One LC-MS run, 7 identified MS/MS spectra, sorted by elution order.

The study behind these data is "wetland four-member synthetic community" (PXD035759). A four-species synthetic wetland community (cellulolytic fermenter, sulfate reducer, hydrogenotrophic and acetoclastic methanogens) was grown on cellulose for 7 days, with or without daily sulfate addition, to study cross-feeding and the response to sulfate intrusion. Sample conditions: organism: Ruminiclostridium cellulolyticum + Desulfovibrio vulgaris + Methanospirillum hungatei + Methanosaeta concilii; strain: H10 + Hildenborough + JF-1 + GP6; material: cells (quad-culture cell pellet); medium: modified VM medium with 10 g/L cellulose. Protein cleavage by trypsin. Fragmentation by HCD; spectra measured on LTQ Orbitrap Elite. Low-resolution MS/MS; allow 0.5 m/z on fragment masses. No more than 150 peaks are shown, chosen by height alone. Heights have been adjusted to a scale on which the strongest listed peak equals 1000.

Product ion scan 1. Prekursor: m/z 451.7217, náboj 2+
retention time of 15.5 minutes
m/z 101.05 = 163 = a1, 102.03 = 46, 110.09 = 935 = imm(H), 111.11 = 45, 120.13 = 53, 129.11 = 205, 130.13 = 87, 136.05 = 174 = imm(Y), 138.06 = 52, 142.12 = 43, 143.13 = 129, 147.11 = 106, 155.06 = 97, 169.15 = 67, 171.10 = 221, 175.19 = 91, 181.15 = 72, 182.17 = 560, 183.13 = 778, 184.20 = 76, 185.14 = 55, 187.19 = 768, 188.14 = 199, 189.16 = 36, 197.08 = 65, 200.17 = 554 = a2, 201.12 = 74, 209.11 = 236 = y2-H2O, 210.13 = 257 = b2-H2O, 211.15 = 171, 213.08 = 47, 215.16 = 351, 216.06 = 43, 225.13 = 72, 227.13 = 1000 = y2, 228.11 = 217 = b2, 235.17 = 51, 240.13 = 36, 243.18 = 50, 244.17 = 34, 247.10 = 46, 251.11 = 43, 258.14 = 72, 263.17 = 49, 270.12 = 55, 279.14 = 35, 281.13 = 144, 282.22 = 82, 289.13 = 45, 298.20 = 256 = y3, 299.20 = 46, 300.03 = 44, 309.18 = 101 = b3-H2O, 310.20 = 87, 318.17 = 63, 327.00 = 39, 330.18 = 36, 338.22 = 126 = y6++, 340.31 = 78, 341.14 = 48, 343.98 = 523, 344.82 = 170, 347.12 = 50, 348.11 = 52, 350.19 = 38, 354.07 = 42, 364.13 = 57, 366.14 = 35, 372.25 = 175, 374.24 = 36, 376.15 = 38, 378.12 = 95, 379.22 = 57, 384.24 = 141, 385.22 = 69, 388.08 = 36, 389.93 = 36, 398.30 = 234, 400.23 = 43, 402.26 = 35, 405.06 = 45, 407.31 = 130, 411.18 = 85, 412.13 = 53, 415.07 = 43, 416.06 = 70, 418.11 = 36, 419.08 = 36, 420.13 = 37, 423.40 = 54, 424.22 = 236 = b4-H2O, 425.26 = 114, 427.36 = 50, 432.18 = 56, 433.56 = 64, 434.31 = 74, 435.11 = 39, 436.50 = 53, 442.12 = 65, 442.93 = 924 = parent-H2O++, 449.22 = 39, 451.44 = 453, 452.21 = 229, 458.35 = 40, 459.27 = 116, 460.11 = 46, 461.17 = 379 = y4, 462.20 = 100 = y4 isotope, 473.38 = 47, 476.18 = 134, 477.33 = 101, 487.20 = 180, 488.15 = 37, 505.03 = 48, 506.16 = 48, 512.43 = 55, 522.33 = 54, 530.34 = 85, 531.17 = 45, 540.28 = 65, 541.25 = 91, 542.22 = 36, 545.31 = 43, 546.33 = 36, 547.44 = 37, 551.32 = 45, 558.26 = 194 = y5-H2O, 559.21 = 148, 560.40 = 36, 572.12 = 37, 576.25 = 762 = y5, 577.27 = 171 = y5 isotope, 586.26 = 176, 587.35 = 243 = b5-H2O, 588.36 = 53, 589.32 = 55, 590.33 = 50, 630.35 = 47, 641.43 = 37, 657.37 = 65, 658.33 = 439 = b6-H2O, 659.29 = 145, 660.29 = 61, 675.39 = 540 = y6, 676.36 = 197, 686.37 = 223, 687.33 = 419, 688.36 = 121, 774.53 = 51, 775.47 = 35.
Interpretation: QVVDYAHA 0.99
Precursor neutral mass: 901.429 Da | Residues the ladder does not order: Q1-V2, H7-A8

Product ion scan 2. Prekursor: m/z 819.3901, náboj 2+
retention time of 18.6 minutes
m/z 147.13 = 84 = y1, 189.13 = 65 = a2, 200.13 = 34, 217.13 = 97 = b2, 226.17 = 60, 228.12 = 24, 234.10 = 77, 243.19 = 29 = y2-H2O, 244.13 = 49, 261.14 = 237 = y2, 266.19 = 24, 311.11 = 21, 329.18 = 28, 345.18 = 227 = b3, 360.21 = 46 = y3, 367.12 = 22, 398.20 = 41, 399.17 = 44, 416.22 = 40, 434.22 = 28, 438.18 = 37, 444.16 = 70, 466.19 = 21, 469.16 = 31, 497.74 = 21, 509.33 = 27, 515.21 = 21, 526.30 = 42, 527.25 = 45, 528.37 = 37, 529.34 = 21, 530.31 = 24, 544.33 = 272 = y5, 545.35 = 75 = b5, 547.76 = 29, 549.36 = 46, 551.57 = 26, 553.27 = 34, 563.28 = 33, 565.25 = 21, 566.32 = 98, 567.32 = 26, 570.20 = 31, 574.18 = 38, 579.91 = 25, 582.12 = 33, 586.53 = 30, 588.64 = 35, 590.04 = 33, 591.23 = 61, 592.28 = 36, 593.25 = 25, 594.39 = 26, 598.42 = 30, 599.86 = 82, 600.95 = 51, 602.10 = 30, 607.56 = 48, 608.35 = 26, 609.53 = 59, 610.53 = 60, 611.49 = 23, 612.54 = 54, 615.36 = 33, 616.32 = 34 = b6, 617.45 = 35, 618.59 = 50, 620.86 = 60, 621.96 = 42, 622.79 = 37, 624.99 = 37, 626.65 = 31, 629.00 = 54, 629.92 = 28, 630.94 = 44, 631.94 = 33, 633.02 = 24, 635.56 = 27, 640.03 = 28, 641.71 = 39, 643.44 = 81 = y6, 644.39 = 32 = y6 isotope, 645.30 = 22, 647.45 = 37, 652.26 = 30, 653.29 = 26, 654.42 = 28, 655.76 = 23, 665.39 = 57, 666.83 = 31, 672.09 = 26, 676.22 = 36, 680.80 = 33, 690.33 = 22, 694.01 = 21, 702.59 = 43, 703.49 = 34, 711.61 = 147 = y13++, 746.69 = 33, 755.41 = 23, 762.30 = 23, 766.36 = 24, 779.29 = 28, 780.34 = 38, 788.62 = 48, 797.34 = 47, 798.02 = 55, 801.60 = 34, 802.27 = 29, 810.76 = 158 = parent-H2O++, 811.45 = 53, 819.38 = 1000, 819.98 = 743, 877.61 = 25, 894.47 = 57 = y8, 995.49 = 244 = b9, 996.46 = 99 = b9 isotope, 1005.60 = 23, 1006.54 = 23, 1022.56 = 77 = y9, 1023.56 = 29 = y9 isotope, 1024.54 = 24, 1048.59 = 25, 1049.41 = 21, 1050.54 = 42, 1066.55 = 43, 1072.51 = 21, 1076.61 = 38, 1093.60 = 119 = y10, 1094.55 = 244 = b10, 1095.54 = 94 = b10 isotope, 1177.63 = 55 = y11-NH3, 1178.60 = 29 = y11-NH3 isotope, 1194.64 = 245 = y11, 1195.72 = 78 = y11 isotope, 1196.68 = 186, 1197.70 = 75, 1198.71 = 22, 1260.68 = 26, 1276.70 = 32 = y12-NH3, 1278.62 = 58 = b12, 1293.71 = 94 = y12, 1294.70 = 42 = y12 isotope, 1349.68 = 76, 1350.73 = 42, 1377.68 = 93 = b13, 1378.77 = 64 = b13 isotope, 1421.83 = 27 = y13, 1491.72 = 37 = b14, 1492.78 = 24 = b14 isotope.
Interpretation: SEQVTAQNDVPSVNK with a sodium ion in place of a proton (+21.982 Da) (unlocalised) 0.90
Precursor neutral mass: 1636.766 Da

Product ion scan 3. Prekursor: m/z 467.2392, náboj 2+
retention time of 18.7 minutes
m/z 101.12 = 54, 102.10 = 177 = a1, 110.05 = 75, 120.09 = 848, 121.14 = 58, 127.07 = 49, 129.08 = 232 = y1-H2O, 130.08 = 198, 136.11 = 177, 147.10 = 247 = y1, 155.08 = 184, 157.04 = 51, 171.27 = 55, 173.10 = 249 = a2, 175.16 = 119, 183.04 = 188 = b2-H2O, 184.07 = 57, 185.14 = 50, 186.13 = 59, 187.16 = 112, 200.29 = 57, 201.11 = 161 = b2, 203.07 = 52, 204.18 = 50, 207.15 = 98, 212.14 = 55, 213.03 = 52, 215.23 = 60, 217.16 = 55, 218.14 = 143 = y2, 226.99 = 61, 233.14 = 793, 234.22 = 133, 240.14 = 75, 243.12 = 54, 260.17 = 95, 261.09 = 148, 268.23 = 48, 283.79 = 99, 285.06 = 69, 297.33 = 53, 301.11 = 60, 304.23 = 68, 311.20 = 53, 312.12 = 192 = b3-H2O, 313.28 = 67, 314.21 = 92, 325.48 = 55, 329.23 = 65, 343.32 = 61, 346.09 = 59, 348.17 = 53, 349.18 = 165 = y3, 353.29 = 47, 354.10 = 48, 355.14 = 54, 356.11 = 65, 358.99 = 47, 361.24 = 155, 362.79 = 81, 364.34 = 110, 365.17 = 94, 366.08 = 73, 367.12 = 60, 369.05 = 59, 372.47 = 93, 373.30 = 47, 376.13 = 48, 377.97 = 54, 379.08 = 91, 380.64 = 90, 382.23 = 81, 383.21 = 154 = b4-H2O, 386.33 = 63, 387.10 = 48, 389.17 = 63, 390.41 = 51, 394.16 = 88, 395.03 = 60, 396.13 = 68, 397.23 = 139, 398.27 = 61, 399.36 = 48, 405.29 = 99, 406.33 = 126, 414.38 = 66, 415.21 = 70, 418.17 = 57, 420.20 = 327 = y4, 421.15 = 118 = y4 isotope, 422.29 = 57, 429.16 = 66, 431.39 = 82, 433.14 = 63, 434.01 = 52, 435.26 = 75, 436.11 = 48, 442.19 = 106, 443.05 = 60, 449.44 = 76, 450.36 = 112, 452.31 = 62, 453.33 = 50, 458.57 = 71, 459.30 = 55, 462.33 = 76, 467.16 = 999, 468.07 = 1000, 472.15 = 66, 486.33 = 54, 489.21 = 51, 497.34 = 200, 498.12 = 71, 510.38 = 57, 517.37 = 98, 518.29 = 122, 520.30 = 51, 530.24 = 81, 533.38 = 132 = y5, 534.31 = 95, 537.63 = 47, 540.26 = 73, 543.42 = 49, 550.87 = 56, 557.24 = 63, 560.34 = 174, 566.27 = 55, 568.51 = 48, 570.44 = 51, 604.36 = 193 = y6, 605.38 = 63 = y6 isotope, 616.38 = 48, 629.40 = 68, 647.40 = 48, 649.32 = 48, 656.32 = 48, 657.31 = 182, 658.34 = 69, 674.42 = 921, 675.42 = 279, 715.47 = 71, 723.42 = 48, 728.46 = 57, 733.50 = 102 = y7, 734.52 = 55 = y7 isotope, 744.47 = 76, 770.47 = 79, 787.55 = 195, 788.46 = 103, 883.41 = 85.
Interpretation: EAEALAMAK 0.99
Precursor neutral mass: 932.464 Da | Residues the ladder does not order: E1-A2

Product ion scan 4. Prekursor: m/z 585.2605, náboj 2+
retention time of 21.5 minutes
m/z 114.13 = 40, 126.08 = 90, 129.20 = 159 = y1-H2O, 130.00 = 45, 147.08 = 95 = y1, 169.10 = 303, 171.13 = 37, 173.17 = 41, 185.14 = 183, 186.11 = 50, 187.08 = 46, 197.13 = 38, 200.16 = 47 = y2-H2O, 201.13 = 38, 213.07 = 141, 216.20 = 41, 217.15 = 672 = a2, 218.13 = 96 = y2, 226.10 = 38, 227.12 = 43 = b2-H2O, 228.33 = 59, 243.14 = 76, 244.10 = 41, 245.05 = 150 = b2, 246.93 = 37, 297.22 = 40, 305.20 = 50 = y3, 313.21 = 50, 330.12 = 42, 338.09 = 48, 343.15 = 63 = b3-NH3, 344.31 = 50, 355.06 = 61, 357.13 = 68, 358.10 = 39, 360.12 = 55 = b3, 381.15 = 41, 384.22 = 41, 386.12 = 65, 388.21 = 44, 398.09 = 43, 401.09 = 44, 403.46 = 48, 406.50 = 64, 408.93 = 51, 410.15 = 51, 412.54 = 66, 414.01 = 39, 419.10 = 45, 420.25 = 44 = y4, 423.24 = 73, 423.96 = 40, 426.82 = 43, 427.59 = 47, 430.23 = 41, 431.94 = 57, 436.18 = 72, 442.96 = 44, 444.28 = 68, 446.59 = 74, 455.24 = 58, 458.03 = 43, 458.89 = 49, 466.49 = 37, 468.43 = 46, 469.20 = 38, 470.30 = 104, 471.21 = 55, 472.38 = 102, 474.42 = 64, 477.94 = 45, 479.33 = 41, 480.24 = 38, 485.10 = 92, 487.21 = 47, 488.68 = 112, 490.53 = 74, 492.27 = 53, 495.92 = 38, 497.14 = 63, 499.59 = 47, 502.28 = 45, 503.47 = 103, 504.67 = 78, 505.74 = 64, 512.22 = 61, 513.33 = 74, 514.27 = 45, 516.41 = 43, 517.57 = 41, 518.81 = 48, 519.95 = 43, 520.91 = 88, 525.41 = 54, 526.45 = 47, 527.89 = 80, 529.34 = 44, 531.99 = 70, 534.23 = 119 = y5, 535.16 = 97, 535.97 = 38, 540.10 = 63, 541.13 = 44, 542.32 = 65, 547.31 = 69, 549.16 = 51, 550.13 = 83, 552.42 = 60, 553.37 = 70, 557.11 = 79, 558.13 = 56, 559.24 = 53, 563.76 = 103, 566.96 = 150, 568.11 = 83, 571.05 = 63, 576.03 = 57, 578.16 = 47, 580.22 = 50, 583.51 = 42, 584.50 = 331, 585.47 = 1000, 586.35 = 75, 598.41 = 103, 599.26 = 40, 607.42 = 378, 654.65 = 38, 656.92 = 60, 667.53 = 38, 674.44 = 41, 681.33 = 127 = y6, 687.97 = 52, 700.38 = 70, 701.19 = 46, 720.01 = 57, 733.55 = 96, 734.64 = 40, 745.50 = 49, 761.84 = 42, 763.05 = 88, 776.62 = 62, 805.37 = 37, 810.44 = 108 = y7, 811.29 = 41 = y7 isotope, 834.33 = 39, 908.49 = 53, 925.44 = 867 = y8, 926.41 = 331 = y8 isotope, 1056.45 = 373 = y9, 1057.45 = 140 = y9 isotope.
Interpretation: IMN[Deamidated]EFNDSAK 0.99
Precursor neutral mass: 1168.506 Da | Residues the ladder does not order: none

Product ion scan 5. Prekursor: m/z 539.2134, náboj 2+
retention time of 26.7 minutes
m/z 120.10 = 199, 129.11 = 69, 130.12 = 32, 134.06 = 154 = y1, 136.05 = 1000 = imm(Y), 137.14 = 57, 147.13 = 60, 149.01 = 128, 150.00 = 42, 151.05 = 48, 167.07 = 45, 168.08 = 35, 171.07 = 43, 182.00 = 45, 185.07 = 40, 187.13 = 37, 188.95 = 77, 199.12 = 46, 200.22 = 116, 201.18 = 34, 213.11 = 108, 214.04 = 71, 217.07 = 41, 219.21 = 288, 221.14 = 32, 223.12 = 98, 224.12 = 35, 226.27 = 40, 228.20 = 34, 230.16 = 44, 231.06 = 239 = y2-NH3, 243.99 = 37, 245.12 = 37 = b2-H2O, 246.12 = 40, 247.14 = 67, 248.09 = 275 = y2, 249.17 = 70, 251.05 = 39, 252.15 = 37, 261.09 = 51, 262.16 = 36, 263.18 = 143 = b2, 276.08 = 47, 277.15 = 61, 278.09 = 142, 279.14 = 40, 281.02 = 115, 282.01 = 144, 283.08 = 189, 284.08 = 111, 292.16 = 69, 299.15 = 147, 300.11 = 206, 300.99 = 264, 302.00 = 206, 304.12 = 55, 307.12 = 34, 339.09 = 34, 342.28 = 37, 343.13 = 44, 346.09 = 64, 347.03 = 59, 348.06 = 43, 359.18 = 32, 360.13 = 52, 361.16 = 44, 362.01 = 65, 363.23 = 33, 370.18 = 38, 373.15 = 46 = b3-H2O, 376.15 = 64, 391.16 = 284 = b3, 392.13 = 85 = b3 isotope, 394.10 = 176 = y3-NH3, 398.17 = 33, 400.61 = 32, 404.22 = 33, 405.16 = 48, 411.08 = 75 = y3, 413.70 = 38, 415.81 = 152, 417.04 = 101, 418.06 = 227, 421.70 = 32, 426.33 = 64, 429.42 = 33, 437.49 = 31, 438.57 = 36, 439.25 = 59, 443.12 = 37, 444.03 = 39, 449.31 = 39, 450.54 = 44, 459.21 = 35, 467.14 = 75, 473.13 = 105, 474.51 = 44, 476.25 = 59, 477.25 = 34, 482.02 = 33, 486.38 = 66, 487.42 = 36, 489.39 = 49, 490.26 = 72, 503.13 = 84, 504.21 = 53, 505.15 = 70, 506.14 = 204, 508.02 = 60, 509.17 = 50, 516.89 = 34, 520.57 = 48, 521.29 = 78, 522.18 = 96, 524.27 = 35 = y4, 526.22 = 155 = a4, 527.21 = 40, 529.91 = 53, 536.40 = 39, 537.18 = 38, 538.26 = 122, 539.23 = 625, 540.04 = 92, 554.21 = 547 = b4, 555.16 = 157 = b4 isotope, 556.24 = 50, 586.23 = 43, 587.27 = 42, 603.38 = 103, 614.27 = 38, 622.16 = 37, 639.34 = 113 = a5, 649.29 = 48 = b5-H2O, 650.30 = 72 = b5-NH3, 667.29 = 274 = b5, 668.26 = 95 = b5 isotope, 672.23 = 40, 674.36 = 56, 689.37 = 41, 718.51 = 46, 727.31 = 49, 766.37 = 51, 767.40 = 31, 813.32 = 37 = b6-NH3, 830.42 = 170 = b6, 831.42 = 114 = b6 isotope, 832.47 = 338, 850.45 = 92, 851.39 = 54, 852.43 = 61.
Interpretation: DM[Oxidation]QYLYND 0.99
Precursor neutral mass: 1076.412 Da | Residues the ladder does not order: D1-M2

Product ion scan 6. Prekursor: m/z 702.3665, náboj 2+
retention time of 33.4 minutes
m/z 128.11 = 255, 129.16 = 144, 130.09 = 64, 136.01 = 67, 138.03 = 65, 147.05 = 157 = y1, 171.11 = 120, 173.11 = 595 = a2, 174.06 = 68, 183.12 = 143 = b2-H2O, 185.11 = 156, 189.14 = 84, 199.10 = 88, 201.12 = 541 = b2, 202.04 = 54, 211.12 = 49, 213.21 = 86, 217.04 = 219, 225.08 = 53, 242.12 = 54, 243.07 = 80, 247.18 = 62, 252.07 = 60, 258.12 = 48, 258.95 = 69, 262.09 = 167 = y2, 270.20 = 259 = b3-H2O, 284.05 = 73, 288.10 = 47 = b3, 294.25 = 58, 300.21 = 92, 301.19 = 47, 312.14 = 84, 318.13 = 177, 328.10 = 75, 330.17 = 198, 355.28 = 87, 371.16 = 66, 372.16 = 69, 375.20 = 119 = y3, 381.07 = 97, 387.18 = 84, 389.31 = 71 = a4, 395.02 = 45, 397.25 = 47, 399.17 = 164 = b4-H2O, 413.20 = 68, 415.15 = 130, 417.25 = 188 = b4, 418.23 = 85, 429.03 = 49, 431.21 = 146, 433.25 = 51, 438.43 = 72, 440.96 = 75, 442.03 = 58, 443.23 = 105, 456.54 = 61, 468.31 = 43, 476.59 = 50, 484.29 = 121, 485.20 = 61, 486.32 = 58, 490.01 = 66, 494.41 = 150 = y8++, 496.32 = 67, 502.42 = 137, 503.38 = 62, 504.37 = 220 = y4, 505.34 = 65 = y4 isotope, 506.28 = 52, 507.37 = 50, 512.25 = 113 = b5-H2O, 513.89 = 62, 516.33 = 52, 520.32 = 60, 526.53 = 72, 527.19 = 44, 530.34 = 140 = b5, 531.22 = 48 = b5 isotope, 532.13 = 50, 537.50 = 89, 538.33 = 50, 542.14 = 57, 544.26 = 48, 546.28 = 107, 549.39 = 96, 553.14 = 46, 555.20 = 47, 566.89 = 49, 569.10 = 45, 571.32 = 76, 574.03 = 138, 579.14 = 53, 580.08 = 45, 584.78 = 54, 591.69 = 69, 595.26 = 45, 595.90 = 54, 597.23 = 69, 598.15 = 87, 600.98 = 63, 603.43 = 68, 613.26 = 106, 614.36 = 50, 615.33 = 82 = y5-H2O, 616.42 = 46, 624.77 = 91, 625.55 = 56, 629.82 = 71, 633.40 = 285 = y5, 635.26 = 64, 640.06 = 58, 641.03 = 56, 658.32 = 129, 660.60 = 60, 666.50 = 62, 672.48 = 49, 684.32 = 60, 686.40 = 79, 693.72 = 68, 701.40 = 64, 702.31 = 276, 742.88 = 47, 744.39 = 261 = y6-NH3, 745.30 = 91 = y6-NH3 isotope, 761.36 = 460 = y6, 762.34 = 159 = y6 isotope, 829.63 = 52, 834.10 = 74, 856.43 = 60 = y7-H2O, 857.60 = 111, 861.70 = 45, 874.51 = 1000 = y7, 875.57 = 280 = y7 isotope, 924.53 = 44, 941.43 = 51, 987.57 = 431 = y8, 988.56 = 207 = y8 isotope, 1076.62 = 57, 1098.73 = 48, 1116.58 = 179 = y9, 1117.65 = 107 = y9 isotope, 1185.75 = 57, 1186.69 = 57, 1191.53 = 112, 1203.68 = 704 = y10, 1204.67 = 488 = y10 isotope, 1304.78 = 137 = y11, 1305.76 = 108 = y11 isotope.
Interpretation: VTSQ[Deamidated]IIQEELDK 0.99
Precursor neutral mass: 1402.718 Da | Residues the ladder does not order: none

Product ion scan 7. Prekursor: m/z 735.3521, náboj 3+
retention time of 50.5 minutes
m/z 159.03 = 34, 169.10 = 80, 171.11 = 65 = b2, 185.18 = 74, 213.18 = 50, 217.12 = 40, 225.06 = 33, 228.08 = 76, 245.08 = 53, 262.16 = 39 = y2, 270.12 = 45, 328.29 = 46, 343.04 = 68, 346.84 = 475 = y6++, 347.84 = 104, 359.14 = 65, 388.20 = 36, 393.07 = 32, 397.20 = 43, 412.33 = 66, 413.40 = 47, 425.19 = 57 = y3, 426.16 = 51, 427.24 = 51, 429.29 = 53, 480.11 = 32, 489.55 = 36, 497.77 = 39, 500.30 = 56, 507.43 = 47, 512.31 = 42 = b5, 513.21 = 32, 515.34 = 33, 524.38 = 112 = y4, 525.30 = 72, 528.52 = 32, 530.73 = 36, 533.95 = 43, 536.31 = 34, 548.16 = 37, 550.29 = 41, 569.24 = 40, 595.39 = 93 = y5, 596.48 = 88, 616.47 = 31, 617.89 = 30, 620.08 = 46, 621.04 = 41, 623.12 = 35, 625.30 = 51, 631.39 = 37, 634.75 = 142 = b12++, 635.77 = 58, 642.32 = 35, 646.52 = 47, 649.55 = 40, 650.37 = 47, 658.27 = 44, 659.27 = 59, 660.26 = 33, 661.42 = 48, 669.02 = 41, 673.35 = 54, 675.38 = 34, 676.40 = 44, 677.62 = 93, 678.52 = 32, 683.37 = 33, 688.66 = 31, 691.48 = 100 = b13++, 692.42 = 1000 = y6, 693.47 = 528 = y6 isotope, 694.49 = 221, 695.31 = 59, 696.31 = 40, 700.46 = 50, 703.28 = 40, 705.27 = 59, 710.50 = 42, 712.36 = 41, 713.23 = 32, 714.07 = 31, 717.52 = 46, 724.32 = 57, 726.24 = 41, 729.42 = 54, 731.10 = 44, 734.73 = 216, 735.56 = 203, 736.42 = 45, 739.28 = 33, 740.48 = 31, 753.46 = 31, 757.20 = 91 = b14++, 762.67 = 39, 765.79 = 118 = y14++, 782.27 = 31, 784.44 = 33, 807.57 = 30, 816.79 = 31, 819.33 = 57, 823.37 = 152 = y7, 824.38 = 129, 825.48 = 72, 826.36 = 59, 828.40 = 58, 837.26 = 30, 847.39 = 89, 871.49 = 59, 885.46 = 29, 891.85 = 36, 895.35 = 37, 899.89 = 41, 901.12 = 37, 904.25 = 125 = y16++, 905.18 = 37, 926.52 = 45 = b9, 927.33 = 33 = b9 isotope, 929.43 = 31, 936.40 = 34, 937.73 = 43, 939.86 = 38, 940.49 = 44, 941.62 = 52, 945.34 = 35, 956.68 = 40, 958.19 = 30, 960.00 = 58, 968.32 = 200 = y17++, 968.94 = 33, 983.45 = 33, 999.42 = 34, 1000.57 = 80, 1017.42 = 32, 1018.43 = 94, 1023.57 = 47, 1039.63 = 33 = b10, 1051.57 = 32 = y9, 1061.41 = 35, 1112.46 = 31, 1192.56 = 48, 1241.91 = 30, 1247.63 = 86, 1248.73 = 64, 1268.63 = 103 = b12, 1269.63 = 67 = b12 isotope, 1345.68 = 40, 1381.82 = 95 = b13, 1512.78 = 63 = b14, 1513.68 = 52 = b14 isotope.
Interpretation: GLVQNYGGDLNDLMPAVYSR, carrying a sodium ion in place of a proton (+21.982 Da) at an undetermined site 0.90
Precursor neutral mass: 2203.034 Da